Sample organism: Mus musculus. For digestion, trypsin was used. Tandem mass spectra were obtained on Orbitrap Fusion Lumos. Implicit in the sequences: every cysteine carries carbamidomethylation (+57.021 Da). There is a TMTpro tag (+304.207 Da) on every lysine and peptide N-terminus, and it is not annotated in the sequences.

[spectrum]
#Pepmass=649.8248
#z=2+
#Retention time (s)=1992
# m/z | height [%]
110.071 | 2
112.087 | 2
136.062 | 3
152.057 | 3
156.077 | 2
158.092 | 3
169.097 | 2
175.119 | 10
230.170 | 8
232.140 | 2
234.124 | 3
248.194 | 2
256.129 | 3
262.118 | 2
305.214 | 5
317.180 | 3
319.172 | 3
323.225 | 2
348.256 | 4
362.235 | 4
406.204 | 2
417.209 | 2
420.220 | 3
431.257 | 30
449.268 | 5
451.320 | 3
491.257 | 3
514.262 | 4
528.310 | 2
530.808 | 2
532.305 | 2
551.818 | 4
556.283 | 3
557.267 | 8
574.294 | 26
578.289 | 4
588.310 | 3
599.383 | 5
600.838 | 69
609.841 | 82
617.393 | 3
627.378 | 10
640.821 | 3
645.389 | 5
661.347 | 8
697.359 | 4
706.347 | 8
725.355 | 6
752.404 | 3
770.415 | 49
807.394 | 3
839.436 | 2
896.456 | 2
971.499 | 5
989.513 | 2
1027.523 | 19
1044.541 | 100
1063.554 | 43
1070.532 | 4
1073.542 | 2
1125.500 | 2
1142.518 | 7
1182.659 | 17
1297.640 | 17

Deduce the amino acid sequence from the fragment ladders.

The precursor has m/z 649.8248 and charge 2+, which gives a neutral mass of 1297.635 Da.

y ions in order from the C-terminus, measured from water plus a proton (19.018):
y1 175.119: +156.101 = R
y2 232.140: +57.021 = G
y3 319.172: +87.032 = S
y4 406.204: +87.032 = S
y6 574.294: +168.090 = a gap that may be A + P (this step gives no order)
y8 770.415: +196.121 = a gap that may be P + V (this step gives no order)
MH+ minus the last y ion: 528.23 = a gap of unknown composition

b series, N-terminal end first, starting from the mass of a proton (1.007):
b1 362.235: +361.228 = G with the terminal +304.21
b? 725.355: +363.120 = a gap of unknown composition

Given the precursor mass, the b ion at 362.235 and the y ion at 770.415 break bonds that are 167.00 apart: S(+79.97)

Sequence with mass gaps: GS(ph)(196.121 Da)(168.090 Da)SSGR.

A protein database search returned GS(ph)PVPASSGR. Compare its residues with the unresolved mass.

196.121 Da is PV, whose residues add up to 196.121.
168.090 Da is PA, whose residues add up to 168.090.
The whole peptide comes to 1297.635 Da, against 1297.635 measured.

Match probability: 99%
Assigned peaks:
600.838 parent-H3PO4 2+
770.415 y8
431.257 b2-H3PO4
574.294 y6
175.119 y1
627.378 b4-H3PO4
557.267 y6-NH3
725.355 b4
305.214 whole tag
697.359 a4
362.235 b1
319.172 y3
158.092 y1-NH3
752.404 y8-H2O
556.283 y6-H2O
420.220 y9-H3PO4 2+
640.821 parent-H2O 2+
256.129 int. PAS
232.140 y2
839.436 y9-H3PO4
112.087 R-NH3 immonium
406.204 y4
528.310 b3-H3PO4